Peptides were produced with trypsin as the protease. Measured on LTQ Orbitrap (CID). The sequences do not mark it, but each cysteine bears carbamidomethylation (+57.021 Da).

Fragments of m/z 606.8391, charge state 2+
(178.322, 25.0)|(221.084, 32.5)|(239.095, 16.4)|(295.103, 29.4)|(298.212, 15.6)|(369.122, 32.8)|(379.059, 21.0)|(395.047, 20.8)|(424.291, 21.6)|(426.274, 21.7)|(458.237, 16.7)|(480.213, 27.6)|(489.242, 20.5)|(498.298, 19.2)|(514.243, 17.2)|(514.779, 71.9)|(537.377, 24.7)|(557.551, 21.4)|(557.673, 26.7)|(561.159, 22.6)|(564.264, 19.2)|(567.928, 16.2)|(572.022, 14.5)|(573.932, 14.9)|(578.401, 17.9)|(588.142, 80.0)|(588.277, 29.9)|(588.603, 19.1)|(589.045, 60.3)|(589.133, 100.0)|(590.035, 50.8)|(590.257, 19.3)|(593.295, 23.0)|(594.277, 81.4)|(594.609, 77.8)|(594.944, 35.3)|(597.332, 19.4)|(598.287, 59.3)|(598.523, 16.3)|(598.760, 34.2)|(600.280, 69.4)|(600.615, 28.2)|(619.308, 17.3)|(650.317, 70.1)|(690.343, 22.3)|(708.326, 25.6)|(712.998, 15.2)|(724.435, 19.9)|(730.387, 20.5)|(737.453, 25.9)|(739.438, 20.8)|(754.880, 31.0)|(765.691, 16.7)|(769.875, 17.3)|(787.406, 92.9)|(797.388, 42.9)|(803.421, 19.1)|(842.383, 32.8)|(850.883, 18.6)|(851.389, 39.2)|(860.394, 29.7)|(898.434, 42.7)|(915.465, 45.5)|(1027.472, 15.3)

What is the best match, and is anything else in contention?
ALIQGQLDAQR
P(correct): 0.99
Alternatives: none in contention

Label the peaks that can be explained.
298.212 (b3), 426.274 (b4), 458.237 (y8(2+)), 489.242 (y4), 514.779 (y9(2+)), 724.435 (b7), 730.387 (y6), 787.406 (y7), 898.434 (y8-NH3), 915.465 (y8)

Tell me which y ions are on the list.
y4, y6, y7, y8 and y9.

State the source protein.
enoyl-CoA hydratase (HH313_000209, A0ABD6ZY78), residues 674 to 684; it is shared, with other genes numbering 22.

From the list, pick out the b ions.
b3, b4 and b7.

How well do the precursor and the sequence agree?
The expected m/z is 606.8384, making the error +1.2 ppm.